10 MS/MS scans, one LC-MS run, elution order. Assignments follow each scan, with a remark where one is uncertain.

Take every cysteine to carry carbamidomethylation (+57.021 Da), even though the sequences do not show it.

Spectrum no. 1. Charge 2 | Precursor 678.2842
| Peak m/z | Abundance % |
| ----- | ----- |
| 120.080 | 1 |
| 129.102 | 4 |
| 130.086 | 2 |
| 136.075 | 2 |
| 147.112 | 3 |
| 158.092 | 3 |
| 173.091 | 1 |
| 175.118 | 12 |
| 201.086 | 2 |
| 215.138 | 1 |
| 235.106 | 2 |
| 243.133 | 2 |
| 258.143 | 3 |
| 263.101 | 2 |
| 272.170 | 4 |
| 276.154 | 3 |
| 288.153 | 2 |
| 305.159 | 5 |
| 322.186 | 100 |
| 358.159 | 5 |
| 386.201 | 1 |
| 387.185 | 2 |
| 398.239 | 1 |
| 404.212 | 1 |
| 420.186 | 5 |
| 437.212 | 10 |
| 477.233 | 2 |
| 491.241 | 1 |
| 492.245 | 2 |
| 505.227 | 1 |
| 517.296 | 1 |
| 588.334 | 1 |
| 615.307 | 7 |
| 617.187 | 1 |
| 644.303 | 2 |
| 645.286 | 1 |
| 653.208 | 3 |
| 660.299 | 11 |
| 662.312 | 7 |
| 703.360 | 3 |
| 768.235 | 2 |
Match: AEANDQDAIQEK with an aluminium ion in place of three protons (+23.958 Da); the site is not settled
Confidence in the match: about even, 40%
Fragment matches: {"y1-H2O": 129.102, "y1-NH3": 130.086, "y1": 147.112, "a2": 173.091, "b2": 201.086, "y2-H2O": 258.143, "y2": 276.154, "y3-H2O": 386.201, "y3-NH3": 387.185, "y3": 404.212, "y4": 517.296, "y5": 588.334, "b6": 653.208, "y6": 703.360, "b7": 768.235}

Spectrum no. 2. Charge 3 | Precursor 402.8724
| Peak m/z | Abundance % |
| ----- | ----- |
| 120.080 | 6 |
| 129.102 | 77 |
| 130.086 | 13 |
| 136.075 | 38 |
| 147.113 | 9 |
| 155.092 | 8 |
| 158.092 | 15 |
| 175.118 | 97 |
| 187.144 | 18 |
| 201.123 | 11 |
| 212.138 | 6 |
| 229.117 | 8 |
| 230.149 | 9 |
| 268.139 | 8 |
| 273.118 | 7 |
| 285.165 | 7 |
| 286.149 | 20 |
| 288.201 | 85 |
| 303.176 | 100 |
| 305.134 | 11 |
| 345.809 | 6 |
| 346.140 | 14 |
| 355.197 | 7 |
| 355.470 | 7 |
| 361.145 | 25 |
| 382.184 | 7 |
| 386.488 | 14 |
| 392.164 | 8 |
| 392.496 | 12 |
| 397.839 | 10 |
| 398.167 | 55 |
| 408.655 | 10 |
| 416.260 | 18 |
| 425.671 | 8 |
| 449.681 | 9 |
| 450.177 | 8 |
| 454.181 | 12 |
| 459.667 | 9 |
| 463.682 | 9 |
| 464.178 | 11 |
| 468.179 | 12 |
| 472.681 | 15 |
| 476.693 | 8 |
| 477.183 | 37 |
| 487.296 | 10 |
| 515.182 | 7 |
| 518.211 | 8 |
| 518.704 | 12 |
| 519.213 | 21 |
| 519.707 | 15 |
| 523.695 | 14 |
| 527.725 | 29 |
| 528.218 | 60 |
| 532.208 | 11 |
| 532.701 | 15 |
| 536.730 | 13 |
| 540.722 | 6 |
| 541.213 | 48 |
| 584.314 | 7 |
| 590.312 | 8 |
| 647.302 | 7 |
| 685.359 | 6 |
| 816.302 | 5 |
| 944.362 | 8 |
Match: TKYETD[Dehydrated]AIQR
Confidence in the match: more likely than not, 75%
Other candidates: TKYET[Dehydrated]DAIQR, less likely, 10%
Fragment matches for the first candidate: {"imm Y": 136.075, "y1-NH3": 158.092, "y1": 175.118, "b2-H2O": 212.138, "b2": 230.149, "y2-H2O": 285.165, "y2-NH3": 286.149, "y2": 303.176, "y3": 416.260, "y4": 487.296, "y5": 584.314, "y6": 685.359}

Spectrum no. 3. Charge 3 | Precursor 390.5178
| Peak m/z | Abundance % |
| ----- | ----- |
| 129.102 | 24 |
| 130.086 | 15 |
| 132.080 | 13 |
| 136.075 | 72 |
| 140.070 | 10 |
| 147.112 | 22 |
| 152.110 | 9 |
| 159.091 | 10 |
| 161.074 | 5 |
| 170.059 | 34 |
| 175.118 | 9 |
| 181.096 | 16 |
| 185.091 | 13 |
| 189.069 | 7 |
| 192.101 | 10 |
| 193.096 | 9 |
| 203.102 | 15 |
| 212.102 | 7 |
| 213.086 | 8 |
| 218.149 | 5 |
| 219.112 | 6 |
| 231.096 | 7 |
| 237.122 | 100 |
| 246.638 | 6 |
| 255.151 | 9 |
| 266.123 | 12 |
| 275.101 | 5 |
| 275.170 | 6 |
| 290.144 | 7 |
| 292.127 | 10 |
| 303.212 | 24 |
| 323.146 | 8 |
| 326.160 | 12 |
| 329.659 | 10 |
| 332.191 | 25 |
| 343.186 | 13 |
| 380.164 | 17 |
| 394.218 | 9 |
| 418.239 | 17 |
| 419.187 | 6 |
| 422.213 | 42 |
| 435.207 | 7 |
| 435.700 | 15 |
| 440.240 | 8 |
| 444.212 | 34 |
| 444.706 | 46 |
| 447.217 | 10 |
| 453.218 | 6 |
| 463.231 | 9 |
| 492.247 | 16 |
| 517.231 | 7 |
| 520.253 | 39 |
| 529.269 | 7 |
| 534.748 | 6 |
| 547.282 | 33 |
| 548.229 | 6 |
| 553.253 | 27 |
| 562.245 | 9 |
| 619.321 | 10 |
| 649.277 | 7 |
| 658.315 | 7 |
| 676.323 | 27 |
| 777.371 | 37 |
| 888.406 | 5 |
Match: TYQTEEDRK
Confidence in the match: almost certain, 99%
Precursor mass error: -3.8 ppm
Stretches of unproven order: none
Fragment matches: {"y1-H2O": 129.102, "y1-NH3": 130.086, "imm Y": 136.075, "y1": 147.112, "y2++": 152.110, "int. TE-CO": 203.102, "int. TE-H2O": 213.086, "int. TE": 231.096, "a2": 237.122, "int. YQ": 292.127, "y2": 303.212, "y5-H2O++": 329.659, "y3": 418.239, "y7-H2O++": 444.212, "y7-NH3++": 444.706, "y7++": 453.218, "y4-H2O": 529.269, "y8++": 534.748, "y4": 547.282, "y5-H2O": 658.315, "y5": 676.323, "y6": 777.371, "y7-NH3": 888.406}

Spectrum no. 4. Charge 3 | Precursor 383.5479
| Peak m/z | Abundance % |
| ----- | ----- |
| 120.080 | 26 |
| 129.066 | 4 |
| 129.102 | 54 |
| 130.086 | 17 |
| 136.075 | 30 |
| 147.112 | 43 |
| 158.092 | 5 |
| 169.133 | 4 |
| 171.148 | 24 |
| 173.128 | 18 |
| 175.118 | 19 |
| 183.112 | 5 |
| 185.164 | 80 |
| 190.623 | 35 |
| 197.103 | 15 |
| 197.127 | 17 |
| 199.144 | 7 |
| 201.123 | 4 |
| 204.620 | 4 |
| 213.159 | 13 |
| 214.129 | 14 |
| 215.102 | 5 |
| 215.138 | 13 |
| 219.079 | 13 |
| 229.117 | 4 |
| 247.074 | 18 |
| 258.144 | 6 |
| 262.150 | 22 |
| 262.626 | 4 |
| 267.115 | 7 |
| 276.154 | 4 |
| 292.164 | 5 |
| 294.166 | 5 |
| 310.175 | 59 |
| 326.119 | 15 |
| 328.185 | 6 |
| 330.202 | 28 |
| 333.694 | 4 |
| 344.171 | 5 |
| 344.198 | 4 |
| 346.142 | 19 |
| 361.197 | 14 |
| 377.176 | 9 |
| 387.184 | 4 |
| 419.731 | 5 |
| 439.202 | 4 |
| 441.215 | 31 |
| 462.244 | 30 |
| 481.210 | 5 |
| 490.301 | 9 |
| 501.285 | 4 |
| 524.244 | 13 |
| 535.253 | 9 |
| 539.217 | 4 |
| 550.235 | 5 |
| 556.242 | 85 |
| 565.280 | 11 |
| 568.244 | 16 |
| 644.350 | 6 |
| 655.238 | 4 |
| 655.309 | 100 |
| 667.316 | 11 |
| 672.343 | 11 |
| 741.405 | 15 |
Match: GRPPPT[Dehydrated]VTWR
Confidence in the match: about even, 40%
Fragment matches: {"y1-NH3": 158.092, "y1": 175.118, "b2-NH3": 197.103, "b4++": 204.620, "b2": 214.129, "y2-NH3": 344.171, "b7++": 344.198, "y2": 361.197, "y7++": 419.731, "y3": 462.244, "y5": 644.350, "y6": 741.405}

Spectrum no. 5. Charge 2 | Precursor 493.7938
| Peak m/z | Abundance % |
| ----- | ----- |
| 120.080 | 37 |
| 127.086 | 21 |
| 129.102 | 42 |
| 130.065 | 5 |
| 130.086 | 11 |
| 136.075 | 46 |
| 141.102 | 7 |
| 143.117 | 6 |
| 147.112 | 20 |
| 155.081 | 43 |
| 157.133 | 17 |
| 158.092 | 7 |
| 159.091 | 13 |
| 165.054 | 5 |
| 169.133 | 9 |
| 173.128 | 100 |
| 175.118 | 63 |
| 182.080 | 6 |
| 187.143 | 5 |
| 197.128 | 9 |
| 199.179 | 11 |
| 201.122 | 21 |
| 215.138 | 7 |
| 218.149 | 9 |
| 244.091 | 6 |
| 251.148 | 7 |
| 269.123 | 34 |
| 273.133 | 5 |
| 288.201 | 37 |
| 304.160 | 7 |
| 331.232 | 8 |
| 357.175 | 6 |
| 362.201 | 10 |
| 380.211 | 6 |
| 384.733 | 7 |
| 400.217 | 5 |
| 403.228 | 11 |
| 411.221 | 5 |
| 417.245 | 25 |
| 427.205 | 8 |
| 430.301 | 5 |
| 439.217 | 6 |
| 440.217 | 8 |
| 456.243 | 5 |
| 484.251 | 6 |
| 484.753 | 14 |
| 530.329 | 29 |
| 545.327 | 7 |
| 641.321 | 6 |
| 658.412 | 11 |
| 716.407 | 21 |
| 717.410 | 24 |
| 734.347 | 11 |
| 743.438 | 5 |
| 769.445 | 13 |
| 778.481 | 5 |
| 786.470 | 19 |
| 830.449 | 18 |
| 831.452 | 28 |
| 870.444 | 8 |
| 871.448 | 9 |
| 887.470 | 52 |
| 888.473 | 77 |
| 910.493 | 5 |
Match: TVQLDVLAK
Confidence in the match: almost certain, 98%
Precursor mass error: -7.8 ppm
Stretches of unproven order: T1-V2
Fragment matches: {"y1-H2O": 129.102, "y1-NH3": 130.086, "y1": 147.112, "a2": 173.128, "b2": 201.122, "y2": 218.149, "y3": 331.232, "int. QLD": 357.175, "y7-H2O++": 384.733, "y4": 430.301, "int. VQLD": 456.243, "y5": 545.327, "y6": 658.412, "b7": 769.445, "y7": 786.470}

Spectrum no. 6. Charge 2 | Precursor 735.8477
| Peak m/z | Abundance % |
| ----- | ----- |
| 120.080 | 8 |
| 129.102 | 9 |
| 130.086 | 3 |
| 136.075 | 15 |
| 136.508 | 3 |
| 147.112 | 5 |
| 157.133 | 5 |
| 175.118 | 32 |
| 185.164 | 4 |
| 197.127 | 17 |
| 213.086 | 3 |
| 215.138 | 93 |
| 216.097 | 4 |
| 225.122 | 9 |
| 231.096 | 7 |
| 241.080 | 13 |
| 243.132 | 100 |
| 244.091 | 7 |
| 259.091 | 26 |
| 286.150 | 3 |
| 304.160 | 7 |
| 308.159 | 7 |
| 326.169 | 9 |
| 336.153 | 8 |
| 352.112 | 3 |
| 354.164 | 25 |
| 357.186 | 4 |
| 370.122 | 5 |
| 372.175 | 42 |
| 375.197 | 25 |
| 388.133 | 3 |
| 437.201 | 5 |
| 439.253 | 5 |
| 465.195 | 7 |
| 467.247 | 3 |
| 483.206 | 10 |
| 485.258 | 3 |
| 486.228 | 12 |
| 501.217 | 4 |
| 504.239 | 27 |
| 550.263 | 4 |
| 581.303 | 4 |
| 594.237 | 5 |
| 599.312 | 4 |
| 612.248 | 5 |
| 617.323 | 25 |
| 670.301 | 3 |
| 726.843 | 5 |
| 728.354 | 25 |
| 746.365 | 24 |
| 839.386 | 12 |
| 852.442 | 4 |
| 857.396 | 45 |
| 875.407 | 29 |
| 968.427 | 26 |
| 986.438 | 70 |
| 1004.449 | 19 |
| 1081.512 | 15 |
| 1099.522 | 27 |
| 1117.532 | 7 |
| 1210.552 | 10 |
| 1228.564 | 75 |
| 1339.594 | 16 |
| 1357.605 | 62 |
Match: IEELEE[Dehydrated]EIEAER
Confidence in the match: more likely than not, 65%
Other candidates: IEELEEE[Dehydrated]IEAER, less likely, 10%; IEELE[Dehydrated]EEIEAER, less likely, 5%; IEELE[Dehydrated]EELEAER, less likely, 5%
Fragment matches for the first candidate: {"y1": 175.118, "int. EE[Dehydrated]-CO": 213.086, "a2": 215.138, "b2-H2O": 225.122, "int. EE-CO": 231.096, "int. EE[Dehydrated]": 241.080, "b2": 243.132, "int. EE": 259.091, "y2-H2O": 286.150, "y2": 304.160, "int. EE[Dehydrated]E-H2O": 352.112, "b3-H2O": 354.164, "y3-H2O": 357.186, "int. EE[Dehydrated]E": 370.122, "b3": 372.175, "y3": 375.197, "b4-H2O": 467.247, "int. ELEE[Dehydrated]": 483.206, "b4": 485.258, "y4-H2O": 486.228, "int. EELE": 501.217, "y4": 504.239, "y9++": 550.263, "y5-H2O": 599.312, "y5": 617.323, "y11-H2O++": 670.301, "parent-H2O++": 726.843, "y6-H2O": 728.354, "y6": 746.365, "y7-H2O": 839.386, "y7": 857.396, "y8-H2O": 968.427, "y8": 986.438, "y9-H2O": 1081.512, "y9": 1099.522, "y10-H2O": 1210.552, "y10": 1228.564, "y11-H2O": 1339.594, "y11": 1357.605}

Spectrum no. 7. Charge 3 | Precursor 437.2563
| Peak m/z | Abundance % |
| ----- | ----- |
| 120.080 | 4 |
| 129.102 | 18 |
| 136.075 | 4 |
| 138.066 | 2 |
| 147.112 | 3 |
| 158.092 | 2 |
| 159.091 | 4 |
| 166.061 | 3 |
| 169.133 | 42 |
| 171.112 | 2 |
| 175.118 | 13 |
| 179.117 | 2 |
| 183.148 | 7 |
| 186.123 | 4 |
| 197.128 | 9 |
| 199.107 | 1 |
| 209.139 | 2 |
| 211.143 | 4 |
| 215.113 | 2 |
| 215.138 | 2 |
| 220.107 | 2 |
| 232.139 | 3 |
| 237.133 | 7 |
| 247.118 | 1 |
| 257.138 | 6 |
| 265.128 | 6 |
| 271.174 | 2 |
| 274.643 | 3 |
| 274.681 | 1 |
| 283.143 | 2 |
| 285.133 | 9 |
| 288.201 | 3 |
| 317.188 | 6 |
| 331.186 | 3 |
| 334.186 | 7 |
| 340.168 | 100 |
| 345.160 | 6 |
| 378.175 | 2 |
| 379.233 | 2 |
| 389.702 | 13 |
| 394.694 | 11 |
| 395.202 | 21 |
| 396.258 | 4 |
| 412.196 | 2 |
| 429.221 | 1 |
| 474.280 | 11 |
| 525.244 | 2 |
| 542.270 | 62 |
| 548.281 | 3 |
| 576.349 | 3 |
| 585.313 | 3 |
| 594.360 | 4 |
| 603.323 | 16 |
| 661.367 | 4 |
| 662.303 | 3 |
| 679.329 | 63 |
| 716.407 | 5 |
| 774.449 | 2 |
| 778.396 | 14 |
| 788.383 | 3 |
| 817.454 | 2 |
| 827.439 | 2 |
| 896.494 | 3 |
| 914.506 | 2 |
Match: GKPLPTIEWLR
Confidence in the match: highly likely, 90%
Precursor mass error: -6.4 ppm
Stretches of unproven order: G1-K2, P3-L4
Fragment matches: {"y1-NH3": 158.092, "imm W": 159.091, "y1": 175.118, "b2": 186.123, "y2-NH3": 271.174, "y2": 288.201, "b4-NH3": 379.233, "b4": 396.258, "y3": 474.280, "b6-H2O": 576.349, "y4-H2O": 585.313, "b6": 594.360, "y4": 603.323, "y5": 716.407, "y6": 817.454, "y7-H2O": 896.494, "y7": 914.506}

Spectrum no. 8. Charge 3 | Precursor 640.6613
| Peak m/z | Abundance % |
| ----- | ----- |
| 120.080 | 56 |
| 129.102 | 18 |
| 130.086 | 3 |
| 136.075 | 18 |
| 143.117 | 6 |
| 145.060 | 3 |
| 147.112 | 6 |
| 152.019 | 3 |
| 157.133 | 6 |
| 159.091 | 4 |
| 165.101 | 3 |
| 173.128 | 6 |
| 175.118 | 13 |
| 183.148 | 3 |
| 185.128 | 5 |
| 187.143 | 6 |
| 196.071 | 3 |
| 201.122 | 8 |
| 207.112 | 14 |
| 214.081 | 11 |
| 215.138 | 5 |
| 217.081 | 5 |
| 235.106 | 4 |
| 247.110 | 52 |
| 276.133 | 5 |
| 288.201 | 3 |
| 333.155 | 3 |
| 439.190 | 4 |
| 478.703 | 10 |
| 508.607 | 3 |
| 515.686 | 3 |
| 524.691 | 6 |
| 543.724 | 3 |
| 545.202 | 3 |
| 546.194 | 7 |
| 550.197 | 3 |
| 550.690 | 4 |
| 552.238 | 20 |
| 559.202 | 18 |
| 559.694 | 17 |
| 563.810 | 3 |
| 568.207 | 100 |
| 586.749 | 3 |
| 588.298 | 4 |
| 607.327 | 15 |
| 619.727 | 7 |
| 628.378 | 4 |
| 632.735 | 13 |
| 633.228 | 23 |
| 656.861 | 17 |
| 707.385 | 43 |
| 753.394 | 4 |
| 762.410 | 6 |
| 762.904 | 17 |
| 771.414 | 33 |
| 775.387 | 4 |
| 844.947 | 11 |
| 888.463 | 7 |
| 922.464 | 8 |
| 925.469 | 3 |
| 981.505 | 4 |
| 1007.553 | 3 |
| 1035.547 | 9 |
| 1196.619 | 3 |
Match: GSSFQTVSALFRENLNK and a sodium ion in place of a proton (+21.982 Da), position not fixed by the fragments
Confidence in the match: highly likely, 90%
Fragment matches: {"imm F": 120.080, "y1-H2O": 129.102, "y1-NH3": 130.086, "b2": 145.060, "y1": 147.112, "b3-H2O": 214.081, "y9++": 563.810, "y10++": 607.327, "y11++": 656.861, "y12++": 707.385, "y13-H2O++": 762.410, "y13-NH3++": 762.904, "y13++": 771.414, "y14++": 844.947, "y15++": 888.463, "y7-NH3": 925.469, "y10-NH3": 1196.619}

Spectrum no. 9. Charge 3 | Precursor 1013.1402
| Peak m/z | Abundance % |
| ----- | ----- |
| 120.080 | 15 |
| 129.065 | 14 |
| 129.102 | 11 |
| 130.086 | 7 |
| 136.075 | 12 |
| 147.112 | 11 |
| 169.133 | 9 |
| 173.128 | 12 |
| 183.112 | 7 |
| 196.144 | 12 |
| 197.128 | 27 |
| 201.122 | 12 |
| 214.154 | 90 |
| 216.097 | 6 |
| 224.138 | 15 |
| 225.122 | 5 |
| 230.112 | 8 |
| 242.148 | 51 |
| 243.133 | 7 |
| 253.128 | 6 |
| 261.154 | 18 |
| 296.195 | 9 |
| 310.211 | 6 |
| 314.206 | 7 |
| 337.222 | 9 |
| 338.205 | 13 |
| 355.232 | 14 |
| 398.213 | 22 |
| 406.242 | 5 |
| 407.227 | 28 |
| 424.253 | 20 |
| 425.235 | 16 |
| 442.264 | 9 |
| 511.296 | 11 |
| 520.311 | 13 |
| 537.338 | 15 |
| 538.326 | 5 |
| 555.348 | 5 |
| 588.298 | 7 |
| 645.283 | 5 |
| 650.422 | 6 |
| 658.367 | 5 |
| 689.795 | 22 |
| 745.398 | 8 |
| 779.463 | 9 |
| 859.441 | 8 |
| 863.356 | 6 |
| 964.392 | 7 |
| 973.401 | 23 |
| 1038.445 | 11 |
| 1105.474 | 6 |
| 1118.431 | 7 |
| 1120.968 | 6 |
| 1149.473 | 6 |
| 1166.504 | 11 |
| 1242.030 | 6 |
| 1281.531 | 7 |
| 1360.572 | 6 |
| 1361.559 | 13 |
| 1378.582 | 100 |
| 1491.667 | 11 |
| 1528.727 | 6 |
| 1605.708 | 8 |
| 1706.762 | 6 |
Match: QIISILESM[Oxidation]SNDTNLPDQ[Deamidated]CNSFLHNK selected as M+2
Confidence in the match: less likely, 25%
Other candidates: QIISILESM[Oxidation]SNDTN[Deamidated]LPDQCNSFLHNK selected as M+2, less likely, 25%; QIISILESM[Oxidation]SN[Deamidated]DTNLPDQCNSFLHNK selected as M+2, less likely, 15%; QIISILESMSNDTNLP[Oxidation]DQCNSFLHNK selected as M+3, less likely, 10%
Fragment matches for the first candidate: {"imm F": 120.080, "y1-H2O": 129.102, "y1-NH3": 130.086, "y1": 147.112, "int. IS-CO": 173.128, "int. IS-H2O": 183.112, "int. IS": 201.122, "a2": 214.154, "int. TN": 216.097, "b2-H2O": 224.138, "b2-NH3": 225.122, "b2": 242.148, "int. LE": 243.133, "y2": 261.154, "int. IIS-H2O": 296.195, "int. IIS": 314.206, "b3-H2O": 337.222, "b3-NH3": 338.205, "b3": 355.232, "y3": 398.213, "b4-H2O": 424.253, "b4-NH3": 425.235, "b4": 442.264, "y4": 511.296, "b5-H2O": 537.338, "b5-NH3": 538.326, "b5": 555.348, "b6-H2O": 650.422, "y5": 658.367, "y6": 745.398, "b7-H2O": 779.463, "y7": 859.441}

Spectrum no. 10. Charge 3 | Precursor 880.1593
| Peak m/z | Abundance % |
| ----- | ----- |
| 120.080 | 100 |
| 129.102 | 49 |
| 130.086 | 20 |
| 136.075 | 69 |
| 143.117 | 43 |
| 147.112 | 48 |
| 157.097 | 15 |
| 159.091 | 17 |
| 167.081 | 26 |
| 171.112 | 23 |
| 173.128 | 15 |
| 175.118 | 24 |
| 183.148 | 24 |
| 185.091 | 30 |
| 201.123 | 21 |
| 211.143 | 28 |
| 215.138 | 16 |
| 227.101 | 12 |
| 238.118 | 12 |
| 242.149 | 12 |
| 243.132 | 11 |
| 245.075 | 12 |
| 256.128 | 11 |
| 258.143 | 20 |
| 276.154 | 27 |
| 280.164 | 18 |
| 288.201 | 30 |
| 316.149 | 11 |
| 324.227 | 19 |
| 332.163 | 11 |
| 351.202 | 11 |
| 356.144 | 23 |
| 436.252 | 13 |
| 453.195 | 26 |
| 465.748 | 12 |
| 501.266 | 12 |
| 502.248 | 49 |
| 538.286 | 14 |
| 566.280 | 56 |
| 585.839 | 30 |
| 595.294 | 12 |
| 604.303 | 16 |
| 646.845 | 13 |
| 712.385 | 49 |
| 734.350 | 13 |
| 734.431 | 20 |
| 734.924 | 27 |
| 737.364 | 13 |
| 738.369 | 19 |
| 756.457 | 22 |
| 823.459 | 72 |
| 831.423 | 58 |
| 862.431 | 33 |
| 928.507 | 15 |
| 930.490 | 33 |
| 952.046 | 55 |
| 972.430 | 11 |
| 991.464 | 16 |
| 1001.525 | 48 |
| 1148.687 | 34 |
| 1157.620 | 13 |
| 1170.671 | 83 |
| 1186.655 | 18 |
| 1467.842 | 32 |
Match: no peptide assigned

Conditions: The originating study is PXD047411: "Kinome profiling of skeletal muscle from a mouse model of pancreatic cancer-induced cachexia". Biological source: Mus musculus. The study examines how pancreatic cancer-induced cachexia changes the active kinome of skeletal muscle. Mice received orthotopic pancreatic cancer cells or a sham surgery. Quadriceps muscle was collected when tumour-bearing mice showed cachexia and was profiled by kinase inhibitor bead enrichment and LC-MS/MS. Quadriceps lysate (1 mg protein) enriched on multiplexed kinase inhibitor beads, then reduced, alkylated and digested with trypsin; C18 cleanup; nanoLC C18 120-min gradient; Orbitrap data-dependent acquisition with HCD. Experimental condition: strain: C57BL/6J; material: quadriceps muscle; extract: multiplexed kinase inhibitor bead enrichment. enzyme=trypsin. Instrument: Q Exactive HF (fragmentation by HCD).